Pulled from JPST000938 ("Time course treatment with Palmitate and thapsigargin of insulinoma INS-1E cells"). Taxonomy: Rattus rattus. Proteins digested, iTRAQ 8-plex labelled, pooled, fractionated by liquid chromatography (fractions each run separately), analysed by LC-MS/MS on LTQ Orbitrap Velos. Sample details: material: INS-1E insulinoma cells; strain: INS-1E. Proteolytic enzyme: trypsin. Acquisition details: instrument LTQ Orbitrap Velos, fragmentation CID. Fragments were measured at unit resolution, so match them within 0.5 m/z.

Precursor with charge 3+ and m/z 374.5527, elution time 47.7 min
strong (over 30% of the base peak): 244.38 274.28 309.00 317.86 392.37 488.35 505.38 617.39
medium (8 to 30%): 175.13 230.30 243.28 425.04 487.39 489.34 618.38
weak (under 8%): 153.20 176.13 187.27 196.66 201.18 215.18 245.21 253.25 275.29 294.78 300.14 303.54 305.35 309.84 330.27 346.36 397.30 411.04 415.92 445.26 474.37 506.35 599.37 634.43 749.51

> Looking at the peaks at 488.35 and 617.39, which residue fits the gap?
Delta = 129.04; match: glutamate (E) (residue mass 129.04).

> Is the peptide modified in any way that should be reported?
Yes. Mods: an iTRAQ 8-plex tag on the N-terminus.

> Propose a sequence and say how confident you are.
(itraq8)-SLEDVVR - 99%

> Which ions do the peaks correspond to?
| m/z | ion |
|---|---|
| 175.13 | y1 |
| 187.27 | y3^2 |
| 274.28 | y2 |
| 309.00 | y5^2 |
| 317.86 | b3^2 |
| 392.37 | b1 |
| 425.04 | b5^2 |
| 474.37 | b6^2 |
| 487.39 | b2-H2O |
| 488.35 | y4 |
| 489.34 | y4 M+1 |
| 505.38 | b2 |
| 506.35 | b2 M+1 |
| 599.37 | y5-H2O |
| 617.39 | y5 |
| 618.38 | y5 M+1 |
| 634.43 | b3 |
| 749.51 | b4 |